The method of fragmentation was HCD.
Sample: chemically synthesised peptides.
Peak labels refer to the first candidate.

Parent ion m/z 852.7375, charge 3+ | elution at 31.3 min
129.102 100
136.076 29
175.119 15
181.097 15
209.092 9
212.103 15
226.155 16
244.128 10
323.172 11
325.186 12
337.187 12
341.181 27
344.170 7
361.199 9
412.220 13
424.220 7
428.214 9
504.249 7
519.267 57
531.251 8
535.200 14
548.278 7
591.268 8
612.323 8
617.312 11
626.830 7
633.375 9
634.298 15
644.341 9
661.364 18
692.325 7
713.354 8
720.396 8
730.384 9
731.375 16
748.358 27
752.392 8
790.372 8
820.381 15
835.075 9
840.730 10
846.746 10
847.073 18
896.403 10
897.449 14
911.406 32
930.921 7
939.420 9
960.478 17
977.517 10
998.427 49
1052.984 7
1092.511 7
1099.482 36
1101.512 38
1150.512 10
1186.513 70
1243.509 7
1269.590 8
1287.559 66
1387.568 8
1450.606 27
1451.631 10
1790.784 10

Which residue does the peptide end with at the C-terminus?
Arginine (R).

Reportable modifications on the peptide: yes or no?
No, nothing to report.

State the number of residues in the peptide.
Residue count: 22.

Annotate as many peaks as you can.
y1 +R at 175.119, y2 +W at 361.199, y4 +SA at 519.267, y5 +D at 634.298, y7 +YN at 911.406, y8 +S at 998.427, y9 +T at 1099.482, y10 +S at 1186.513, y11 +T at 1287.559, y12 +Y at 1450.606, y15 +PDK at 1790.784, y16++ +S at 939.420, y18++ +NL at 1052.984, y19++ +P at 1101.512, y2-NH3 at 344.170, y16-NH3++ at 930.921, y19-H2O++ at 1092.511, b2-H2O at 209.092, b3-H2O at 337.187, b5-H2O at 548.278, b6-H2O at 661.364, b9-H2O at 960.478, parent-H2O+++ at 846.746, parent-NH3+++ at 847.073, int. PN at 212.103, int. PK at 226.155, int. DK at 244.128, int. PNL at 325.186, int. PDK at 341.181, int. PNLS at 412.220, int. SPDK at 428.214, int. PDKY at 504.249, int. PDKYTS at 692.325, immonium Y at 136.076

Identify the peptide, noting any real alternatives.
* EPKPNLSPDKYTSTSYNDSAWR, 0.99

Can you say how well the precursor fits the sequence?
The calculated m/z comes out at 852.7382, for an error of -0.9 ppm.

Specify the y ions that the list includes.
y1, y2, y4, y5, y7, y8, y9, y10, y11, y12, y15, y16, y18 and y19.